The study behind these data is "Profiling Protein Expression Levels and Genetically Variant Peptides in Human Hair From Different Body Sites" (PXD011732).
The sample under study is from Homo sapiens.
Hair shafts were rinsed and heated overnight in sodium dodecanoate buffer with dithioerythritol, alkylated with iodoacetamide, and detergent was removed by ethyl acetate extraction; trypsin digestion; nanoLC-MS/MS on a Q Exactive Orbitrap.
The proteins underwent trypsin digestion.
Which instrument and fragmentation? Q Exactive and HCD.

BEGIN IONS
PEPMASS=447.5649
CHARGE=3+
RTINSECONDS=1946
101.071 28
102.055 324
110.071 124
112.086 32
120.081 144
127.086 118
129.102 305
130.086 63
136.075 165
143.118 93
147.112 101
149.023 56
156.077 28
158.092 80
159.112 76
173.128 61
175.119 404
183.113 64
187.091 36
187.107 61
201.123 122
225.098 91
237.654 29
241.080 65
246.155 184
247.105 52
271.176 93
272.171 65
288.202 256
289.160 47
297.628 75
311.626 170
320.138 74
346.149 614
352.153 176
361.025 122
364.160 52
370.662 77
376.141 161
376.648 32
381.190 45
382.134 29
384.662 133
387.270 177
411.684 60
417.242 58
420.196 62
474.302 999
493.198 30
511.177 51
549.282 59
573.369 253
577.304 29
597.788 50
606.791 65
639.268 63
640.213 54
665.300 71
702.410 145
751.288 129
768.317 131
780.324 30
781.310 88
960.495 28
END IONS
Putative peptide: KN(deam)HEEEVSVLR - 99%
Formula: C56H93N17O21 | Theoretical neutral mass: 1339.6732 Da | Precursor mass error: -0.2 ppm | Matched intensity: 56% | Backbone bonds with an ion: 9 of 10 | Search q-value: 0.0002 | From protein: Keratin, type I cuticular Ha6 (KRT36, O76013) | Residues whose order the peaks leave open: none
Fragment assignments: 102.055 is imm(E); 110.071 is imm(H); 112.086 is imm(R-NH3); 158.092 is y1-NH3; 159.112 is internal VS-CO; 175.119 is y1; 187.107 is internal VS; 237.654 is y4++; 247.105 is b4-NH3++; 271.176 is y2-NH3; 288.202 is y2; 311.626 is b5-NH3++; 320.138 is b5++; 364.160 is b3-NH3; 376.141 is b6-NH3++; 381.190 is b3; 382.134 is internal N(deam)HE; 384.662 is b6++; 387.270 is y3; 474.302 is y4; 493.198 is b4-NH3; 511.177 is internal N(deam)HEE; 549.282 is y9++; 573.369 is y5; 597.788 is y10-H2O++; 606.791 is y10++; 639.268 is b5; 702.410 is y6; 751.288 is b6-NH3; 768.317 is b6; 960.495 is y8